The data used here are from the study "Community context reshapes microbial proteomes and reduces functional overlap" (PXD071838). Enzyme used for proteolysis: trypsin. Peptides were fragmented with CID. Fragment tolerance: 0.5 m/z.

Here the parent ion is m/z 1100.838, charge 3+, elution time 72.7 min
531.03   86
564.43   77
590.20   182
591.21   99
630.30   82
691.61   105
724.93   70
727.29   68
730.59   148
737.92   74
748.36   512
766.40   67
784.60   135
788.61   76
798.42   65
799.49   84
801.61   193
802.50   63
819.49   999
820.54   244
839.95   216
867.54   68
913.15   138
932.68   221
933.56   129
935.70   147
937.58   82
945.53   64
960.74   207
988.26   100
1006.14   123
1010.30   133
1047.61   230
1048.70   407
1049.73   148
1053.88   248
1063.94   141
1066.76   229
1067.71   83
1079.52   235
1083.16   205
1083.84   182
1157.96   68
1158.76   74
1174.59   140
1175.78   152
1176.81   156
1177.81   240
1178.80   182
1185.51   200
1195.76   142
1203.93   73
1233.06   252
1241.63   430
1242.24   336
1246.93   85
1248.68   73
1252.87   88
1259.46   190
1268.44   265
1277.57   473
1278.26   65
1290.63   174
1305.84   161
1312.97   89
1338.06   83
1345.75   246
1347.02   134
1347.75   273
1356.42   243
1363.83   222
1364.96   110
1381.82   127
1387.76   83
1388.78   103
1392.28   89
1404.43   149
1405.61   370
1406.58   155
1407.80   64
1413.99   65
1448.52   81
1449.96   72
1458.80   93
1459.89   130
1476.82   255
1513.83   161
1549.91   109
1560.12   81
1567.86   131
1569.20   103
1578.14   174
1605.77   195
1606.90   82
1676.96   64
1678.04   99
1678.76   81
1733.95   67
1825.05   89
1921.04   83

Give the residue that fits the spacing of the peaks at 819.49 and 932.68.
Gap: 113.19 | Match: leucine or isoleucine (L/I) | Residue mass: 113.08

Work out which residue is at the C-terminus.
Lysine, K.

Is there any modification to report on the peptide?
Negative.

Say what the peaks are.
[(564.43, "b_5"), (590.20, "y_5"), (691.61, "y_6 or b_12^2"), (748.36, "y_7"), (784.60, "b_14^2"), (788.61, "b_7-H2O"), (819.49, "y_8"), (820.54, "y_8 isotope"), (867.54, "y_17^2"), (913.15, "b_17^2"), (932.68, "y_9"), (933.56, "y_9 isotope"), (960.74, "y_19^2"), (1006.14, "b_19^2"), (1010.30, "y_20^2"), (1047.61, "y_10"), (1048.70, "b_9-H2O"), (1049.73, "b_9-H2O isotope"), (1053.88, "y_21^2"), (1063.94, "b_20^2"), (1066.76, "b_9"), (1067.71, "b_9 isotope"), (1158.76, "y_11-NH3"), (1174.59, "y_23^2"), (1175.78, "y_11"), (1185.51, "b_22^2"), (1195.76, "b_10"), (1241.63, "b_23^2"), (1277.57, "b_24^2"), (1290.63, "y_12"), (1305.84, "b_25^2"), (1356.42, "b_26^2"), (1363.83, "b_12-H2O"), (1364.96, "b_12-H2O isotope"), (1381.82, "b_12"), (1387.76, "y_13-H2O"), (1388.78, "y_13-NH3"), (1404.43, "b_27-H2O^2"), (1405.61, "y_13"), (1406.58, "y_13 isotope"), (1458.80, "y_14-H2O"), (1476.82, "y_14"), (1549.91, "b_14-H2O"), (1567.86, "b_14"), (1605.77, "y_15"), (1606.90, "y_15 isotope"), (1676.96, "y_16"), (1733.95, "y_17"), (1825.05, "b_17")]

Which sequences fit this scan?
EPSLHEIFIESVGEGAEADDQDIAGTNAEEK (firm, 99%)